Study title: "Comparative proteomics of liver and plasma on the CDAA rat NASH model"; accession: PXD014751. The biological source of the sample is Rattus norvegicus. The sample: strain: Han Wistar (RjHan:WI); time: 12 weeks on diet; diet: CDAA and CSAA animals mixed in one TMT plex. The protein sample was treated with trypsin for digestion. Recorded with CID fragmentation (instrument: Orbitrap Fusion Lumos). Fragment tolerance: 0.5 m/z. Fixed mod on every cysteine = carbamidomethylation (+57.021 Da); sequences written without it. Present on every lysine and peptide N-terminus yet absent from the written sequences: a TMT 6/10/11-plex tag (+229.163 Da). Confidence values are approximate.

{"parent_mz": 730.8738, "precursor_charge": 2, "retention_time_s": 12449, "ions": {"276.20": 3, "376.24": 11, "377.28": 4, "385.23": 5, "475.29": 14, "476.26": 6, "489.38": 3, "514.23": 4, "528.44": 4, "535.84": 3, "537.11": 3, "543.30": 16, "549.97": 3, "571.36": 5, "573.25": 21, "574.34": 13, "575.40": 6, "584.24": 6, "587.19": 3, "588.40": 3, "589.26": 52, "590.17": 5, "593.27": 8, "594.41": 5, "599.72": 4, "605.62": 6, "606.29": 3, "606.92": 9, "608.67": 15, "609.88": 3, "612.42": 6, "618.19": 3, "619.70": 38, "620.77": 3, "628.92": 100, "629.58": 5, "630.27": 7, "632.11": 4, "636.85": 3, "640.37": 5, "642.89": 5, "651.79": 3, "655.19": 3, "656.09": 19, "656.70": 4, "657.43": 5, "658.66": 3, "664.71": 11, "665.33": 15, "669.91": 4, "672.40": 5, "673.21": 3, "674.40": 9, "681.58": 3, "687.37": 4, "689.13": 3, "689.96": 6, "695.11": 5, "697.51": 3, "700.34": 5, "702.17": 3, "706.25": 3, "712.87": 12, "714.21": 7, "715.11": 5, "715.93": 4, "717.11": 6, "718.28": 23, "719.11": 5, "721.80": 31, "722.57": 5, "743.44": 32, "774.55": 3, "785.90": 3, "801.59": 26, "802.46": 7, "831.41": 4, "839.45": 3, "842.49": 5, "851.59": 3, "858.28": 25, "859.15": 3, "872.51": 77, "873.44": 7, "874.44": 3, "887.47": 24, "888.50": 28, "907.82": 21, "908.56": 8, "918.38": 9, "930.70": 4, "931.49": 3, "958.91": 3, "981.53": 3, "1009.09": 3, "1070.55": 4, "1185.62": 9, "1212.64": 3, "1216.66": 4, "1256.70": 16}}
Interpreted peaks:
- 276.20: y2 +AW
- 589.26: y5 +PTD
- 718.28: y6 +E
- 831.41: y7 +I
- 918.38: y8 +S
- 543.30: b3 +EAL
- 630.27: b4 +S
- 743.44: b5 +I
- 872.51: b6 +E
- 1070.55: b8 +PT
- 1185.62: b9 +D
- 1256.70: b10 +A
- 700.34: y6-H2O
- 612.42: b4-H2O
- 721.80: prec-H2O²⁺
- 590.17: y5 13C
- 719.11: y6 13C
- 873.44: b6 13C
Possible sequences:
  EALSIEPTDAW - 99%
Calculated monoisotopic mass: 1459.7398 Da
Mass error: -4.6 ppm
Explained intensity: 32%
Backbone bonds with an ion: 7 of 10
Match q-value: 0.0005
From protein: Tetratricopeptide repeat protein 38 (Ttc38, D4ACL2)
Organism: Rattus norvegicus
Order not fixed by the main ion series: E1-L3, P7-T8